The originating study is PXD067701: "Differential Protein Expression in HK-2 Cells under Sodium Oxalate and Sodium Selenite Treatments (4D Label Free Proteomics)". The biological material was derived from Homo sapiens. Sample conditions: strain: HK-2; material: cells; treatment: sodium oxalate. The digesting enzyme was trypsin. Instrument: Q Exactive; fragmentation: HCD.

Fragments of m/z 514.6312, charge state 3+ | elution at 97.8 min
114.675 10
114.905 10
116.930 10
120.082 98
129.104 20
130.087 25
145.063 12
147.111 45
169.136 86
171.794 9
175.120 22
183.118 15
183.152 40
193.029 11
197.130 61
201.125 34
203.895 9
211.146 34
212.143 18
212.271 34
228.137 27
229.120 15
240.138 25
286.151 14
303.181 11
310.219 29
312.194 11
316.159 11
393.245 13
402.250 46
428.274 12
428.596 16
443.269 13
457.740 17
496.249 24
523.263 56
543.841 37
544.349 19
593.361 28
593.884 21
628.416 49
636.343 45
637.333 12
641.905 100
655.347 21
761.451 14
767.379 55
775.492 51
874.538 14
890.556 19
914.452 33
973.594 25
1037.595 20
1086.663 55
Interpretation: RPPGDIMFLLVQR
Reliability: very high, 99%
PTMs: none
Molecular formula: C70H116N20O17S
Theoretical neutral mass: 1540.8548 Da
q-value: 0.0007
From protein: Ubiquitin carboxyl-terminal hydrolase 39 (USP39, Q53GS9)
Organism: Homo sapiens
Precursor neutral mass: 1540.872 Da
Order not fixed by the main ion series: R1-D5
Interpreted peaks:
| m/z | ion |
|---|---|
| 120.082 | imm F |
| 175.120 | y1 |
| 286.151 | y2-NH3 |
| 303.181 | y2 |
| 402.250 | y3 |
| 457.740 | b8(2+) |
| 523.263 | b5 |
| 628.416 | y5 |
| 636.343 | b6 |
| 767.379 | b7 |
| 775.492 | y6 |
| 914.452 | b8 |